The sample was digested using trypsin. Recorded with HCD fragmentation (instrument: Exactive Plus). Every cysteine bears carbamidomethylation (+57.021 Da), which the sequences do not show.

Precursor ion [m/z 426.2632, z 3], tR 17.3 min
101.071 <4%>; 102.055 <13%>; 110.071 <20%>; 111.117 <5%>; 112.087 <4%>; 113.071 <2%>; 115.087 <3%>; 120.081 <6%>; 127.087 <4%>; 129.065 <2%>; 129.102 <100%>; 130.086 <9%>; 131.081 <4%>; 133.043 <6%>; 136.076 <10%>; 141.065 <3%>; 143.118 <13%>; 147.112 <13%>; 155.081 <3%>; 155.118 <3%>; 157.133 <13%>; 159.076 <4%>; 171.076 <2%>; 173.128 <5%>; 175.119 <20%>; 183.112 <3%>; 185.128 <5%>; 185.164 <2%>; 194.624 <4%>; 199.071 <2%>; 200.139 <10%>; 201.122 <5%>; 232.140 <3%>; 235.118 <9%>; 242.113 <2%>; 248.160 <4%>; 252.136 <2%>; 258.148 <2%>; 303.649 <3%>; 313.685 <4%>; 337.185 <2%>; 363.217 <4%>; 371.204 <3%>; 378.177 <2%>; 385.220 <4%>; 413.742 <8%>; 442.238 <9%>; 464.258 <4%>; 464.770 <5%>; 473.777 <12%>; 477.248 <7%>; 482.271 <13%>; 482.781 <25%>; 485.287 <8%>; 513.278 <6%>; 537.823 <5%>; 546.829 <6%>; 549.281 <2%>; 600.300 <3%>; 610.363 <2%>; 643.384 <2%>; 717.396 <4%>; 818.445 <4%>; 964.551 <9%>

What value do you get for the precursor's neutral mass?
1275.768 Da, from (m/z − 1.00728) × 3.

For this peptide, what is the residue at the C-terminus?
That is lysine (K).

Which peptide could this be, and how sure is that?
LAKPGSIKPHTK [99%]

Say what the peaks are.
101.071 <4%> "?"; 102.055 <13%> "?"; 110.071 <20%> "imm H"; 111.117 <5%> "?"; 112.087 <4%> "?"; 113.071 <2%> "?"; 115.087 <3%> "?"; 120.081 <6%> "?"; 127.087 <4%> "?"; 129.065 <2%> "?"; 129.102 <100%> "y1-H2O"; 130.086 <9%> "y1-NH3"; 131.081 <4%> "?"; 133.043 <6%> "?"; 136.076 <10%> "?"; 141.065 <3%> "?"; 143.118 <13%> "?"; 147.112 <13%> "y1"; 155.081 <3%> "?"; 155.118 <3%> "?"; 157.133 <13%> "a2"; 159.076 <4%> "?"; 171.076 <2%> "?"; 173.128 <5%> "?"; 175.119 <20%> "?"; 183.112 <3%> "?"; 185.128 <5%> "b2"; 185.164 <2%> "?"; 194.624 <4%> "?"; 199.071 <2%> "?"; 200.139 <10%> "?"; 201.122 <5%> "?"; 232.140 <3%> "?"; 235.118 <9%> "?"; 242.113 <2%> "internal PGS"; 248.160 <4%> "y2"; 252.136 <2%> "?"; 258.148 <2%> "?"; 303.649 <3%> "?"; 313.685 <4%> "?"; 337.185 <2%> "?"; 363.217 <4%> "?"; 371.204 <3%> "?"; 378.177 <2%> "?"; 385.220 <4%> "y3"; 413.742 <8%> "?"; 442.238 <9%> "?"; 464.258 <4%> "y4-H2O"; 464.770 <5%> "?"; 473.777 <12%> "y9-H2O²⁺"; 477.248 <7%> "?"; 482.271 <13%> "y4"; 482.781 <25%> "y9²⁺"; 485.287 <8%> "?"; 513.278 <6%> "?"; 537.823 <5%> "y10-H2O²⁺"; 546.829 <6%> "y10²⁺"; 549.281 <2%> "?"; 600.300 <3%> "?"; 610.363 <2%> "y5"; 643.384 <2%> "?"; 717.396 <4%> "?"; 818.445 <4%> "?"; 964.551 <9%> "y9"

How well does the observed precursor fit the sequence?
Expected m/z 426.2627; deviation +1.1 ppm.

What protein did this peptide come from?
Elongation factor Tu (tuf, Q2RFP5), residues 299 to 310; number of other genes with the same peptide: 1.

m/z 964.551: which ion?
The ion observed at m/z 964.551 is y9. It represents the last 9 residues (PGSIKPHTK), charge 1+.

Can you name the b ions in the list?
b2.